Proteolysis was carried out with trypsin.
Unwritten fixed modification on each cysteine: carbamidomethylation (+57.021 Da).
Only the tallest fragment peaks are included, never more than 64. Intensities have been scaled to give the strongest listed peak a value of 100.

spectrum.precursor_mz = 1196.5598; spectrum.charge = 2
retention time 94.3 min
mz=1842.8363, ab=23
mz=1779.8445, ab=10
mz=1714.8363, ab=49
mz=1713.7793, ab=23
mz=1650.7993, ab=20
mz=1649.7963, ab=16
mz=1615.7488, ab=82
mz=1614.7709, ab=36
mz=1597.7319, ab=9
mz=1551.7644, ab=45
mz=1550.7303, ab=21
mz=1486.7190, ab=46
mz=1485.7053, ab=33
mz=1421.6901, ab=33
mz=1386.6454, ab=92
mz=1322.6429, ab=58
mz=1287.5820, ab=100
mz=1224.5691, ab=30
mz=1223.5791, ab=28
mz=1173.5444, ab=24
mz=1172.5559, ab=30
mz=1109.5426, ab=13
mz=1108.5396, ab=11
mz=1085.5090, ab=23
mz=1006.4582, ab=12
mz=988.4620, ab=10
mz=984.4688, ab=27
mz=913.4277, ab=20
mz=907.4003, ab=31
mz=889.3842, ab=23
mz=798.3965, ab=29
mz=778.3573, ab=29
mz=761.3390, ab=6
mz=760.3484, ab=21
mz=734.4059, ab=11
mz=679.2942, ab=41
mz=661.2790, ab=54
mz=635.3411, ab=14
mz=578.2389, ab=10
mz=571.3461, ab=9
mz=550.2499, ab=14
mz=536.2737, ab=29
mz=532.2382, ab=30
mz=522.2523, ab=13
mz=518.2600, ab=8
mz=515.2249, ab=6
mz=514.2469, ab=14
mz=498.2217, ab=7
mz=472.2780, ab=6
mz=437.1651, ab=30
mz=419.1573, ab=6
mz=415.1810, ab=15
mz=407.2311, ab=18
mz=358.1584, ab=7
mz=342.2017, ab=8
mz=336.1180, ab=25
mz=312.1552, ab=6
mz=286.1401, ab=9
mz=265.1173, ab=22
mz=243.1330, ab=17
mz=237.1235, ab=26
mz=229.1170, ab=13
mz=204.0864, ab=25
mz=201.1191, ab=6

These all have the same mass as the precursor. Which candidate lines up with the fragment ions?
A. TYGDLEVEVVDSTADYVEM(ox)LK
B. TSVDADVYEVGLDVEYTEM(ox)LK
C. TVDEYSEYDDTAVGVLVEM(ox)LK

A: TYGDLEVEVVDSTADYVEM(ox)LK. Totals of matched b and y ions: 20 for A, 2 for B and 3 for C.

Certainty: 99%
Marked peaks: y(11) 1287.58, y(12) 1386.65, y(12)-CH4SO 1322.64, b(6)-H2O 661.28, y(13) isotope 1486.72, b(6) 679.29, y(14) 1614.77, y(13) 1485.71, b(8) 907.40, b(5)-H2O 532.24, b(4) 437.17, y(10) 1172.56, y(4) 536.27, y(6) 798.40, b(7) 778.36, y(11)-CH4SO 1223.58, y(8) 984.47, a(2) 237.12, int YGD 336.12, b(8)-H2O 889.38, y(9) 1085.51, y(16) 1842.84, b(2) 265.12, b(7)-H2O 760.35, y(7) 913.43, y(3) 407.23, int LE 243.13, int GDLE 415.18, b(5) 550.25, y(5) 635.34, a(5) 522.25, int DL 229.12, b(9) 1006.46, y(6)-CH4SO 734.41, b(9)-H2O 988.46, y(14)-NH3 1597.73, int GDL 286.14, y(5)-CH4SO 571.35, y(4)-H2O 518.26, int LEV 342.20, int DLE 358.16, y(4)-CH4SO 472.28, b(4)-H2O 419.16